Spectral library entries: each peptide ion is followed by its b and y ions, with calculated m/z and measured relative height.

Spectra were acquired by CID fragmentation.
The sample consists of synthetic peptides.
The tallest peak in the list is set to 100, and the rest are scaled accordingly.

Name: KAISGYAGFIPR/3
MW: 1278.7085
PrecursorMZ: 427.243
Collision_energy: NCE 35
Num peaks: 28
136.59 4 y2^2+
157.12 2 b3^2+
175.12 2 y1
193.13 5 y3^2+
266.67 34 y4^2+
272.17 72 y2
295.18 76 y5^2+
310.67 7 b6^2+
313.22 6 b3
330.70 52 y6^2+
346.19 72 b7^2+
374.70 46 b8^2+
385.26 100 y3
400.26 2 b4
412.23 3 y7^2+
448.24 55 b9^2+
457.28 7 b5
484.25 2 y9^2+
504.78 37 b10^2+
532.32 50 y4
576.31 1 y11^2+
589.35 84 y5
620.34 62 b6
660.38 7 y6
691.38 50 b7
748.40 25 b8
880.47 1 y8
895.47 10 b9

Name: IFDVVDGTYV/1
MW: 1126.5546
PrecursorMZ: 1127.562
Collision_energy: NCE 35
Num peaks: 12
376.19 4 b3
475.26 5 b4
554.25 5 y5
574.32 13 b5
653.31 7 y6
689.35 13 b6
746.37 7 b7
752.38 1 y7
847.42 51 b8
867.41 3 y8
1010.48 100 b9
1014.48 1 y9

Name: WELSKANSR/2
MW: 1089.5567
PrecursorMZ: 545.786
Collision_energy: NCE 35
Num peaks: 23
175.12 9 y1
262.15 4 y2
288.17 20 y5^2+
316.13 42 b2
322.67 1 b5^2+
331.68 6 y6^2+
358.19 3 b6^2+
376.19 12 y3
388.22 37 y7^2+
415.21 3 b7^2+
429.21 14 b3
447.23 60 y4
452.75 20 y8^2+
458.73 8 b8^2+
516.25 7 b4
575.33 29 y5
644.34 7 b5
662.36 72 y6
715.38 11 b6
775.44 100 y7
829.42 2 b7
904.48 8 y8
916.45 6 b8

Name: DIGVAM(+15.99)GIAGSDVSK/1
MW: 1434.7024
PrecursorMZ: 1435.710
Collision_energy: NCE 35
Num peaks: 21
448.24 1 y4
456.25 1 b5
535.27 4 y5
592.29 26 y6
603.28 2 b6
660.30 3 b7
663.33 53 y7
773.39 19 b8
776.41 7 y8
833.44 34 y9
844.42 14 b9
901.44 6 b10
980.47 20 y10
988.48 11 b11
1051.51 29 y11
1103.50 13 b12
1150.58 6 y12
1202.57 16 b13
1207.60 44 y13
1289.60 9 b14
1320.68 100 y14